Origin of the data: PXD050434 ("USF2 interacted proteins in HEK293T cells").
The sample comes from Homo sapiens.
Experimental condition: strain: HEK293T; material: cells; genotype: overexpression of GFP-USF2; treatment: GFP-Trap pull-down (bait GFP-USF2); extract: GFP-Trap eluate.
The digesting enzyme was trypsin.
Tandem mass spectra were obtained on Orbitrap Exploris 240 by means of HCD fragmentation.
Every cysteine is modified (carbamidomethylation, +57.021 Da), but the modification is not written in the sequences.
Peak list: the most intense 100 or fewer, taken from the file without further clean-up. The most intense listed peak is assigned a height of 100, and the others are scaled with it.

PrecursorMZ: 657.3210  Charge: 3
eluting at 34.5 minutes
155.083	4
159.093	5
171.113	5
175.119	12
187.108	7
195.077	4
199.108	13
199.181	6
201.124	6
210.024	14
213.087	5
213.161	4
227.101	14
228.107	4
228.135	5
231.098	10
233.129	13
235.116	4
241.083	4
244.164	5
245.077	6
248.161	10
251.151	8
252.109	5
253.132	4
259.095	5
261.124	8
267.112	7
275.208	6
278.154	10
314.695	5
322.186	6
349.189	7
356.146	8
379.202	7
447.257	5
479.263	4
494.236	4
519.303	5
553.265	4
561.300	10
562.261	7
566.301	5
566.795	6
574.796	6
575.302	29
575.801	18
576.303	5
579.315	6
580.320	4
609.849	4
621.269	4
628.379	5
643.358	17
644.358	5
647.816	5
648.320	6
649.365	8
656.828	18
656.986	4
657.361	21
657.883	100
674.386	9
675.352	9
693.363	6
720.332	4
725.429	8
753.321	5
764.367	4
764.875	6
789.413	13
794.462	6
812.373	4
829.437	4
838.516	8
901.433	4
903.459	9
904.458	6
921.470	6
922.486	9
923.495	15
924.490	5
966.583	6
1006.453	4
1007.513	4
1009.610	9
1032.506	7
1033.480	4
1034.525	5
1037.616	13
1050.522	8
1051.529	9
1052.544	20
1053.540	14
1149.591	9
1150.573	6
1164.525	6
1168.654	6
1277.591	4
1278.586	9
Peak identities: 275.208 (y2); 447.257 (y4); 561.300 (y5); 674.386 (y6); 789.413 (y7); 1164.525 (y10); 1277.591 (y11); 259.095 (b2); 693.363 (b6); 921.470 (b8); 1050.522 (b9); 187.108 (y3-NH3++); 241.083 (b2-H2O); 562.261 (b5-H2O); 675.352 (b6-H2O); 903.459 (b8-H2O); 1032.506 (b9-H2O); 1278.586 (b11-H2O); 231.098 (a2); 322.186 (int ALH); 479.263 (int HLID); 904.458 (b8-H2O isotope); 1051.529 (b9 isotope)
Candidate sequences:
1. EEALHLIDEMDLNGDKK (99%)
PTMs: none; Chemical formula: C83H136N22O31S; Calculated monoisotopic mass: 1968.9463 Da; Precursor mass error: -2.6 ppm; Intensity explained: 20%; Bond coverage: 10 of 16; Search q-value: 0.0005; From protein: Reticulocalbin-2 (RCN2, Q14257); Protein's organism: Homo sapiens; Precursor neutral mass: 1968.941 Da; Peptide ends: one end was not made by the enzyme; Stretches of unproven order: A3-L6, G14-D15